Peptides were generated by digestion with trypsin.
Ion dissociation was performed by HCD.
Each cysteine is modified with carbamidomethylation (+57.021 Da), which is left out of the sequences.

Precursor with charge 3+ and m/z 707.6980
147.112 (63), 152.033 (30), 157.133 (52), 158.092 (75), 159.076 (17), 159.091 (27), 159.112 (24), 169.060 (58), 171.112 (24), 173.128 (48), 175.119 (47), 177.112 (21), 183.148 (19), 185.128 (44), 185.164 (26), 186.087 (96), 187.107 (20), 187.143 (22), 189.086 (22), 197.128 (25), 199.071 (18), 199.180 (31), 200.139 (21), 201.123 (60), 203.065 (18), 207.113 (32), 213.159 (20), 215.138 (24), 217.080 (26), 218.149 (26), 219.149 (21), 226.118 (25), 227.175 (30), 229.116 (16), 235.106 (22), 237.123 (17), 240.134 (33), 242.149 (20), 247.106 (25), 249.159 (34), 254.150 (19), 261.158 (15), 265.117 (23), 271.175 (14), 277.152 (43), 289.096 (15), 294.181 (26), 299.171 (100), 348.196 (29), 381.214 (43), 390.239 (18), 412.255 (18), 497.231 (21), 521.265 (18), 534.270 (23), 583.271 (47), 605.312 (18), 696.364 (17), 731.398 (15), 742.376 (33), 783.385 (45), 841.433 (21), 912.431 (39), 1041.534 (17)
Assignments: y1 at 147.112, y2 at 294.181, y3 at 381.214, y5 at 583.271, y7 at 783.385, y8 at 912.431, b2 at 186.087, b3 at 299.171, b4 at 412.255, y2-NH3 at 277.152, b2-NH3 at 169.060, a2 at 158.092, a3 at 271.175, internal LLY at 390.239
Best match: NALLYLAYTSVESLSDSFK
Match confidence: 99%
Modified residues: none
Elemental formula: C97H149N21O32
Explained intensity: 35%
Measured neutral mass: 2120.072 Da
Order not shown by the fragments: N1-A2, Y5-V11, S13-L14, S15-D16